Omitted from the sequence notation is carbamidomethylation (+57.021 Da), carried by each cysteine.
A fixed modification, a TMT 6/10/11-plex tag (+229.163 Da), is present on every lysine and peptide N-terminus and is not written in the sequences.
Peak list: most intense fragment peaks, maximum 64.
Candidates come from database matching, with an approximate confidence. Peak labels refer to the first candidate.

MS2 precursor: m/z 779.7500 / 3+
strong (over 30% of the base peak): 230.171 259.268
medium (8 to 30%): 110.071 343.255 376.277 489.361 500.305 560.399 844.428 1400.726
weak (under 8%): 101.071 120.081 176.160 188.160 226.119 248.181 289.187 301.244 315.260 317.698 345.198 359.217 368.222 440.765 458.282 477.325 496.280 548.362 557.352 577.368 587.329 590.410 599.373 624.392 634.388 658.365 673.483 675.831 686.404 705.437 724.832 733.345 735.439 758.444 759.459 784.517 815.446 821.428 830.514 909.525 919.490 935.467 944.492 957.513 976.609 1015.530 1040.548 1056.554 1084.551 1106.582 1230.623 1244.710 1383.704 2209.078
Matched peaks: 101.071: Q immonium, 110.071: H immonium, 230.171: whole tag, 289.187: b3^2, 315.260: a1, 317.698: b4^2, 343.255: b1, 359.217: b5-18^2, 368.222: b5^2, 376.277: y1, 489.361: y2, 496.280: b7^2, 560.399: y3, 577.368: b3, 634.388: b4, 673.483: y4, 675.831: b10^2, 724.832: b11-17^2, 733.345: b11^2, 735.439: b5, 784.517: y5-17, 1106.582: b8
Ranked matches:
1. LPHGTQQDEDDAQLALK: 99%
Mods: only the fixed ones
Formula: C95[13C]8H167N25[15N]2O34
Calculated mass: 2336.2378 Da
Precursor mass error: -4.1 ppm
Bonds covered: 12 of 16
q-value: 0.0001
Taxon: Bacillus subtilis
Precursor neutral mass: 2336.228 Da
Order not shown by the fragments: P2-H3, E9-D10, A12-Q13
Another precursor seems to contribute: VEEAYNFTK, charge 2, m/z 779.93; its peaks: 458.282: b2, 477.325: y2, 587.329: b3, 624.392: y3, 658.365: b4, 821.428: b5, 935.467: b6, 1230.623: y8

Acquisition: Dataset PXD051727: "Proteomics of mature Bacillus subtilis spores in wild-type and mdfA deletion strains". The sample under study is from Bacillus subtilis PY79. Experimental condition: strain: PY79; material: mature spores; extract: high pH reversed-phase peptide fraction; fraction: 3. For digestion, trypsin was used. Instrument = Orbitrap Fusion.